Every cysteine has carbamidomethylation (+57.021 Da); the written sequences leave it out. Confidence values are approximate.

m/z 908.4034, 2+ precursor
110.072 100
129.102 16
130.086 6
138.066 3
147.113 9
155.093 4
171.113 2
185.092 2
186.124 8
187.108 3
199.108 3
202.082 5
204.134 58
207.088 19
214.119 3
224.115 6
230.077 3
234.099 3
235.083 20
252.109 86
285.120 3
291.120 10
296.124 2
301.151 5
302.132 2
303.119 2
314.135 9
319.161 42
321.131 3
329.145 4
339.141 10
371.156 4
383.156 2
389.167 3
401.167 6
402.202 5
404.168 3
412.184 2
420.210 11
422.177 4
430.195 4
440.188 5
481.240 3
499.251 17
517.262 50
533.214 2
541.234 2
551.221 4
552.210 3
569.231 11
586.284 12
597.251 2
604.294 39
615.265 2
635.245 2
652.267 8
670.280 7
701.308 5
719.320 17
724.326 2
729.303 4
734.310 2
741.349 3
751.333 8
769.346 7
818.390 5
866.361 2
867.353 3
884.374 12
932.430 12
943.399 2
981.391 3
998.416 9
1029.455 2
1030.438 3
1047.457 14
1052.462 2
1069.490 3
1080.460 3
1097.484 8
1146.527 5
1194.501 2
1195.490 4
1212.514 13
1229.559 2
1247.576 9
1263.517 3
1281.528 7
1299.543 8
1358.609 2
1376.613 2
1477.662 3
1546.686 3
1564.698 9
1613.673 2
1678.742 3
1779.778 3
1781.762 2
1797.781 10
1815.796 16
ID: HNSTETVDNVDSPTN(+0.98)GK - confident
Modified residues: deamidation on N15
Elemental formula: C72H114N22O33
Calculated monoisotopic mass: 1814.7919 Da
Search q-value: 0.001
Measured neutral mass: 1814.792 Da
Annotation:
imm. H: 110.072
y1-H2O: 129.102
y1-NH3: 130.086
y1: 147.113
PT-CO internal: 171.113
SP internal: 185.092
y2-H2O: 186.124
y2-NH3: 187.108
PT internal: 199.108
NS internal: 202.082
y2: 204.134
NV internal: 214.119
a2: 224.115
DN internal: 230.077
b2-H2O: 234.099
b2-NH3: 235.083
b2: 252.109
PTN(+0.98)-H2O internal: 296.124
y3-H2O: 301.151
y3-NH3: 302.132
PTN(+0.98) internal: 314.135
y3: 319.161
b3-H2O: 321.131
VDN internal: 329.145
b3: 339.141
PTN(+0.98)G internal: 371.156
DSPT internal: 401.167
y4-H2O: 402.202
y4: 420.210
b4-H2O: 422.177
TVDN internal: 430.195
b4: 440.188
y5-H2O: 499.251
y5: 517.262
a5: 541.234
b5-H2O: 551.221
b5-NH3: 552.210
b5: 569.231
y6-H2O: 586.284
y6: 604.294
b6-H2O: 652.267
b6: 670.280
y7-H2O: 701.308
y7: 719.320
a7: 741.349
b7-H2O: 751.333
b7: 769.346
y8: 818.390
b8-H2O: 866.361
b8-NH3: 867.353
b8: 884.374
y9: 932.430
b9-NH3: 981.391
b9: 998.416
y10-H2O: 1029.455
y10-NH3: 1030.438
y10: 1047.457
a10: 1069.490
b10-NH3: 1080.460
b10: 1097.484
y11: 1146.527
b11-H2O: 1194.501
b11-NH3: 1195.490
b11: 1212.514
y12-H2O: 1229.559
y12: 1247.576
b12-H2O: 1281.528
b12: 1299.543
y13-H2O: 1358.609
y13: 1376.613
y14: 1477.662
y15-H2O: 1546.686
y15: 1564.698
y16: 1678.742
precursor: 1815.796

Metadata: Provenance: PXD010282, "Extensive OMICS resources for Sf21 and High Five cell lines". Species listed for the study: Spodoptera frugiperda and Trichoplusia ni. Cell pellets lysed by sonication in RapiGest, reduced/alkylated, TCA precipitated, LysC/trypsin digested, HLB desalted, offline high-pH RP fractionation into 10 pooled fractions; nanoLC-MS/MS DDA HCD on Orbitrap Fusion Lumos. Sample details: strain: Sf21; material: cells; extract: tryptic peptides, high pH reversed-phase prefractionated; method: MaxQuant Andromeda peak list, HCD FTMS. For digestion, trypsin was used. Fragment m/z values are singly charged equivalents where a charge could be assigned, and as recorded otherwise.